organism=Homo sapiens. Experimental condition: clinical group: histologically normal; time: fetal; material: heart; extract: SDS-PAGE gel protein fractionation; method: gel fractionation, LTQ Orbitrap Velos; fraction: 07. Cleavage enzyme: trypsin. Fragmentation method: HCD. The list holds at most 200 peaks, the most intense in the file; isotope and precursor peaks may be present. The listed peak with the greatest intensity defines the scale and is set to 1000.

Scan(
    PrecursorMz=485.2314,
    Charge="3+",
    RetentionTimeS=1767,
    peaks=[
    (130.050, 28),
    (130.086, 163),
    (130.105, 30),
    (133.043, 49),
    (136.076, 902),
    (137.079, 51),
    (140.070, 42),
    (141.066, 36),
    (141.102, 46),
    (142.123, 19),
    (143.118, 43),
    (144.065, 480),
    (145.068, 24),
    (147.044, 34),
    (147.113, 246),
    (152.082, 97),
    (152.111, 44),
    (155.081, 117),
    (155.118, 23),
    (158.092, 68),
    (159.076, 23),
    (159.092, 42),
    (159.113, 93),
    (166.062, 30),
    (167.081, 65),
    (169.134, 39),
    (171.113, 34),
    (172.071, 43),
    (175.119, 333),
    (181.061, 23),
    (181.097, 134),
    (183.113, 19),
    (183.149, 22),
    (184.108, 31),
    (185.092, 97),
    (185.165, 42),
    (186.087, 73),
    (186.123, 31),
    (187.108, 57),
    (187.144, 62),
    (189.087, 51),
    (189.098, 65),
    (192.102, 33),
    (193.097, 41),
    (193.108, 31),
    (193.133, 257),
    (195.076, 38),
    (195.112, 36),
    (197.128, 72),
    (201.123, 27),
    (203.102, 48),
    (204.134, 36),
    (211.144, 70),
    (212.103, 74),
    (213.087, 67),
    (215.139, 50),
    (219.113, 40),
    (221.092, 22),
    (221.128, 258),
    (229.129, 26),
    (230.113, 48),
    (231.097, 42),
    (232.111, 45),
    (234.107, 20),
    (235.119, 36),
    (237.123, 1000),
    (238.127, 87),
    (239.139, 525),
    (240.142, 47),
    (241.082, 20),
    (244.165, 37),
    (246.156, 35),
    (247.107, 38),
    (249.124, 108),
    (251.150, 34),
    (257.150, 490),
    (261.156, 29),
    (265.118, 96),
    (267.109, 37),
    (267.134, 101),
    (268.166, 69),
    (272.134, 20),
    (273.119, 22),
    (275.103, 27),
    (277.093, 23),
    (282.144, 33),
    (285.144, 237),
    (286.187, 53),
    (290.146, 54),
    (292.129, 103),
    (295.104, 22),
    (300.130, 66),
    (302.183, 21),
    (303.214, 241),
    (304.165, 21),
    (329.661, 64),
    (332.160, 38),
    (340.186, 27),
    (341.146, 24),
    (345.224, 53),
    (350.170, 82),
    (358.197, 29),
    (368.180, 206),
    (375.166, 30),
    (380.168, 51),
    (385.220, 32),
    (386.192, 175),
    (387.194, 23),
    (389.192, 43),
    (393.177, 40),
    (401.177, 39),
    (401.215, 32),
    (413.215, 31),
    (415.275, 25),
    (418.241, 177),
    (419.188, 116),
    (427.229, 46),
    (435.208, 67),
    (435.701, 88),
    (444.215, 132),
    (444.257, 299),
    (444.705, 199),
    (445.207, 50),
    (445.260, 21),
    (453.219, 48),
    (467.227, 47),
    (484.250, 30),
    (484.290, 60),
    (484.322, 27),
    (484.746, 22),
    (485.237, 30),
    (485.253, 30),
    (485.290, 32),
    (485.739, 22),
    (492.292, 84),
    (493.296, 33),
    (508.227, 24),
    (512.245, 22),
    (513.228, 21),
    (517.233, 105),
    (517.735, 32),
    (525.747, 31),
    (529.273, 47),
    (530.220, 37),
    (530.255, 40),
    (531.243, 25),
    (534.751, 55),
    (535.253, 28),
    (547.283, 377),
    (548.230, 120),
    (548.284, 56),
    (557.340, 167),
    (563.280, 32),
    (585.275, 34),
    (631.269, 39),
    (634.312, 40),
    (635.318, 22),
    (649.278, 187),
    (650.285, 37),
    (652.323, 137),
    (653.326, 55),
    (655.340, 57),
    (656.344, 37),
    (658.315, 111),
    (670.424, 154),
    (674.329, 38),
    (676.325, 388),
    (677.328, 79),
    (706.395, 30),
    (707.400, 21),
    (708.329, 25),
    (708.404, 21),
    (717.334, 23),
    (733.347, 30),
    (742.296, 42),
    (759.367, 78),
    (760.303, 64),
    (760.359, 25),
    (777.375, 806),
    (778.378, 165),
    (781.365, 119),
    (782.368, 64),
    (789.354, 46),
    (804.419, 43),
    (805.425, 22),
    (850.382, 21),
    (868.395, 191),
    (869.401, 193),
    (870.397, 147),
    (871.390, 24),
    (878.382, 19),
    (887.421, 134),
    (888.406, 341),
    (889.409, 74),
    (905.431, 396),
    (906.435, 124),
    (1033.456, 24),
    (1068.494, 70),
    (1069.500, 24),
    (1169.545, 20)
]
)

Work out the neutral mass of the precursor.
The expression (m/z − 1.00728) × 3 evaluates to 1452.672 Da.

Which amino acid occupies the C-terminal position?
K, lysine.

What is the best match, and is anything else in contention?
1) [+42.0106]-ELTYQTEEDRK (0.99)

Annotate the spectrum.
{"147.113": "y1", "303.214": "y2", "152.111": "y2++", "418.241": "y3", "547.283": "y4", "676.325": "y5", "777.375": "y6", "389.192": "y6++", "905.431": "y7", "453.219": "y7++", "1068.494": "y8", "534.751": "y8++", "1169.545": "y9", "585.275": "y9++", "285.144": "b2", "386.192": "b3", "130.086": "y1-NH3", "286.187": "y2-NH3", "401.215": "y3-NH3", "529.273": "y4-H2O", "530.255": "y4-NH3", "658.315": "y5-H2O", "329.661": "y5-H2O++", "759.367": "y6-H2O", "887.421": "y7-H2O", "888.406": "y7-NH3", "444.215": "y7-H2O++", "444.705": "y7-NH3++", "525.747": "y8-H2O++", "267.134": "b2-H2O", "368.180": "b3-H2O", "531.243": "b4-H2O", "144.065": "a1", "257.150": "a2", "358.197": "a3", "187.144": "int LT-CO", "197.128": "int LT-H2O", "203.102": "int TE-CO", "212.103": "int QT-H2O", "213.087": "int TE-H2O", "215.139": "int LT", "230.113": "int QT", "231.097": "int TE", "237.123": "int TY-CO", "247.107": "int TY-H2O", "265.118": "int TY", "272.134": "int DR", "292.129": "int YQ", "375.166": "int TYQ-H2O", "393.177": "int TYQ", "401.177": "int EDR", "530.220": "int EEDR", "136.076": "imm Y", "137.079": "imm Y isotope", "145.068": "a1 isotope", "238.127": "int TY-CO isotope", "387.194": "b3 isotope", "445.207": "y7-NH3++ isotope", "535.253": "y8++ isotope", "548.284": "y4 isotope", "677.328": "y5 isotope", "778.378": "y6 isotope", "889.409": "y7-NH3 isotope", "906.435": "y7 isotope", "1069.500": "y8 isotope"}

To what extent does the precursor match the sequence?
theoretical_mz=485.2317; error=-0.6 ppm.

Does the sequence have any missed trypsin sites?
Missed after R10; count 1.

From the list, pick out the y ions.
y1, y2, y3, y4, y5, y6, y7, y8 and y9.